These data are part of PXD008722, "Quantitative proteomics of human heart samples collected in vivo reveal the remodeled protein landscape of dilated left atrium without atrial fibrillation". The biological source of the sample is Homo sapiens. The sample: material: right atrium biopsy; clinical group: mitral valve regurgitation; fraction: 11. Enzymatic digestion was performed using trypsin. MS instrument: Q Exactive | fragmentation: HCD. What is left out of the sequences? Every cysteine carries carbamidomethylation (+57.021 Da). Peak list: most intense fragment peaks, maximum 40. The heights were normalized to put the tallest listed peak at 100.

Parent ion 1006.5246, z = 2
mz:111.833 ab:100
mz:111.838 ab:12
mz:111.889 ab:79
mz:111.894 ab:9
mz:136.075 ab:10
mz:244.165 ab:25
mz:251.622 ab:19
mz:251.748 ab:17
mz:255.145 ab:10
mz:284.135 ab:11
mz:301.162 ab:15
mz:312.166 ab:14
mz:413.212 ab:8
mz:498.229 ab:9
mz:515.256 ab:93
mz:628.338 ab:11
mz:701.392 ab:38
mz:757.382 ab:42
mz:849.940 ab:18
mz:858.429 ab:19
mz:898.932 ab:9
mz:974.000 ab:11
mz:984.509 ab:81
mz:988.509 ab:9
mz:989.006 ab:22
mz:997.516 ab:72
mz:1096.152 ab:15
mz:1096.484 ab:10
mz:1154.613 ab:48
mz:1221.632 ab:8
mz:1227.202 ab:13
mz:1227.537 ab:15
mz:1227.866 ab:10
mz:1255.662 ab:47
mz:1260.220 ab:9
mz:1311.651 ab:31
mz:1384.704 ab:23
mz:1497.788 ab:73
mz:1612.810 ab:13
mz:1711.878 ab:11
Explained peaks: 701.392 = y7 | 1154.613 = y11 | 1255.662 = y12 +T | 1384.704 = y13 +E | 1497.788 = y14 +I | 1612.810 = y15 +D | 1711.878 = y16 +V | 301.162 = b3 +GSR | 515.256 = b5 +VD | 628.338 = b6 +I | 757.382 = b7 +E | 858.429 = b8 +T | 1311.651 = b12 | 255.145 = y2-NH3 | 312.166 = y3-NH3 | 413.212 = y4-NH3 | 284.135 = b3-NH3 | 498.229 = b5-NH3 | 997.516 = p-H2O++
Peptide candidates:
  GSRVDIETPNLEGTLTGPR (90%)
Explained intensity: 54%; Bonds covered: 7 of 18; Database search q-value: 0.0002; From protein: Neuroblast differentiation-associated protein AHNAK (AHNAK, Q09666); Residues: 538-556; Organism: Homo sapiens; Measured neutral mass: 2011.035 Da; Stretches of unproven order: G1-R3, P9-E12, G13-R19